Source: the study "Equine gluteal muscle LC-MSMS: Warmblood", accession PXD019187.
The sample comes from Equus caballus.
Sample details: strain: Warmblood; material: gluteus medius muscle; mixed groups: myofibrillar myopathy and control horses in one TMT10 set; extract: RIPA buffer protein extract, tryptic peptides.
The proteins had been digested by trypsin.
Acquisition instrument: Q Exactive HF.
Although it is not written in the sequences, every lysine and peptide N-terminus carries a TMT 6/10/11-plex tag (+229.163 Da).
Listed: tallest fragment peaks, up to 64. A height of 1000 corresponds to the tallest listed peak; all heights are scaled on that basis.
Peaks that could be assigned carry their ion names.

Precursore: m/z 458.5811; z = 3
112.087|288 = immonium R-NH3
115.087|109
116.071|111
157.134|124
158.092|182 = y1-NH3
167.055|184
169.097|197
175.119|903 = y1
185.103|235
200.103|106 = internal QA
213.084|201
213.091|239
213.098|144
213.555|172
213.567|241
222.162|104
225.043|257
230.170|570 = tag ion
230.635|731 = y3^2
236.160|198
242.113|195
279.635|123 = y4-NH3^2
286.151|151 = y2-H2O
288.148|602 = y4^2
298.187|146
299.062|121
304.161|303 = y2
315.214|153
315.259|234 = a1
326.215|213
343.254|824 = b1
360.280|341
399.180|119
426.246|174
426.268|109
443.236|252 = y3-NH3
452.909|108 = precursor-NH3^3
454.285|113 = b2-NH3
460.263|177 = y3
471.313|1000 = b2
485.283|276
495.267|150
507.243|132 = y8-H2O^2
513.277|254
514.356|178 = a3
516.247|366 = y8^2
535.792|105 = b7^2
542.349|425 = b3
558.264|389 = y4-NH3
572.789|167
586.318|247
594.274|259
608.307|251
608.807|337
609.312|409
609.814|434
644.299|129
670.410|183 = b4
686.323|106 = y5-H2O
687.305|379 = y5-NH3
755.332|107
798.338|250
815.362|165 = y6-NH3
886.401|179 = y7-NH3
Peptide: IQAQEDRER
Est. probability: 99%
Precursor mass error: -3.4 ppm
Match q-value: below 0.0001
Protein: Mitochondria-associated granulocyte macrophage CSF-signaling molecule (PAM16, A0A9L0SR55)
Protein positions: 116-124
Taxon: Equus caballus
Order not fixed by the main ion series: none